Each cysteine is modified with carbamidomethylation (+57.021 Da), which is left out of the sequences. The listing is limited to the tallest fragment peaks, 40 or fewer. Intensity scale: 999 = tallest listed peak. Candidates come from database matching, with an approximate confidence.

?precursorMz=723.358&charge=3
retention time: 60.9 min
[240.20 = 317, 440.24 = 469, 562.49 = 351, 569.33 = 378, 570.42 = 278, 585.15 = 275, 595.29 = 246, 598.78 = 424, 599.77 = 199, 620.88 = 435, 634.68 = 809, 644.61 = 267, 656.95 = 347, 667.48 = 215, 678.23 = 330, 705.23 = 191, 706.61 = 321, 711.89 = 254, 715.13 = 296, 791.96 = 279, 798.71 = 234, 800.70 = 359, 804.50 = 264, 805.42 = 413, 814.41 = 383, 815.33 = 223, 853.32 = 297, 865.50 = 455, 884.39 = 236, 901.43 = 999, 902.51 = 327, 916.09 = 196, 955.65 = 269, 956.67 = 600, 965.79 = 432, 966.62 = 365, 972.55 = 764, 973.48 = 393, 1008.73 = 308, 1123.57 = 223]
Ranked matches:
#1 SELK(+6.02)M(+15.99)EIDDLASNMETVSK(+6.02) (almost certain)
Modifications: a heavy SILAC label on K4, oxidation on M5 and a heavy SILAC label on K19; Explained intensity: 51%; Cleavages seen: 8 of 18; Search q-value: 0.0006; Organism: Mus musculus; Precursor neutral mass: 2167.052 Da
Assigned peaks:
[240.20 = 317 = y2, 440.24 = 469 = y4, 562.49 = 351 = ?, 569.33 = 378 = y5, 570.42 = 278 = ?, 585.15 = 275 = ?, 595.29 = 246 = ?, 598.78 = 424 = b10(2+), 599.77 = 199 = ?, 620.88 = 435 = ?, 634.68 = 809 = b11(2+), 644.61 = 267 = ?, 656.95 = 347 = ?, 667.48 = 215 = ?, 678.23 = 330 = b12(2+), 705.23 = 191 = ?, 706.61 = 321 = ?, 711.89 = 254 = ?, 715.13 = 296 = y13(2+), 791.96 = 279 = ?, 798.71 = 234 = ?, 800.70 = 359 = b14(2+), 804.50 = 264 = ?, 805.42 = 413 = ?, 814.41 = 383 = y7, 815.33 = 223 = y7 M+1, 853.32 = 297 = b7 or y15(2+), 865.50 = 455 = ?, 884.39 = 236 = y8-NH3, 901.43 = 999 = y8, 902.51 = 327 = y8 M+1, 916.09 = 196 = ?, 955.65 = 269 = ?, 956.67 = 600 = ?, 965.79 = 432 = ?, 966.62 = 365 = ?, 972.55 = 764 = y9, 973.48 = 393 = y9 M+1, 1008.73 = 308 = b18(2+), 1123.57 = 223 = ?]

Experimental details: Species sampled: Mus musculus. Experimental condition: treatment: pulsed SILAC heavy lysine diet. Protein cleavage by trypsin. Fragmented by CID. Fragment m/z values are accurate only to about 0.5.